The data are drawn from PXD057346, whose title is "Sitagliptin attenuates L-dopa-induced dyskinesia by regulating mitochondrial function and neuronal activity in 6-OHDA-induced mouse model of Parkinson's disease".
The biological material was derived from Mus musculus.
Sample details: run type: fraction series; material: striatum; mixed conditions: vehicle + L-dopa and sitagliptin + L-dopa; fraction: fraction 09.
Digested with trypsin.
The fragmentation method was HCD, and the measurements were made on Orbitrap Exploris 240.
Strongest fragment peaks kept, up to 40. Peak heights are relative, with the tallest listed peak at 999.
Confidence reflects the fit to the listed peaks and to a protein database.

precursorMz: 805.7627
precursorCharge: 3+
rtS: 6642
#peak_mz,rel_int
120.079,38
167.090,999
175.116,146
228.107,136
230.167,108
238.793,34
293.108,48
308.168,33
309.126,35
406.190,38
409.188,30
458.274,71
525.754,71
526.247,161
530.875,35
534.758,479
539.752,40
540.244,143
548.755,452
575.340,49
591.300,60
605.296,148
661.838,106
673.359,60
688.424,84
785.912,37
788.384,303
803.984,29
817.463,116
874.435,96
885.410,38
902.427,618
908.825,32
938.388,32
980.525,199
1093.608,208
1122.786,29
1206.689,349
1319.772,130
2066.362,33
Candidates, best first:
* (+229.16)-LDTGGDNH(+57.02)LLLYELSSIIR (prob. 0.90)
Chemical formula: C104[13C]4H176N27[15N]O34
Calculated mass: 2414.3008 Da
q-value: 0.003
Precursor neutral mass: 2414.266 Da
Order taken from the database: L1-D2, T3-G5, S15-I18
Interpreted peaks: 175.116 = y1; 230.167 = whole tag; 293.108 = int. YE; 308.168 = int. H(+57.02)L; 309.126 = int. NH(+57.02); 406.190 = int. LYE; 458.274 = b2; 539.752 = b8-18^2; 540.244 = b8-17^2; 548.755 = b8^2; 575.340 = y5; 605.296 = b9^2; 661.838 = b10^2; 673.359 = b5; 688.424 = y6; 788.384 = b6; 817.463 = y7; 874.435 = a7; 902.427 = b7; 980.525 = y8; 1093.608 = y9; 1206.689 = y10; 1319.772 = y11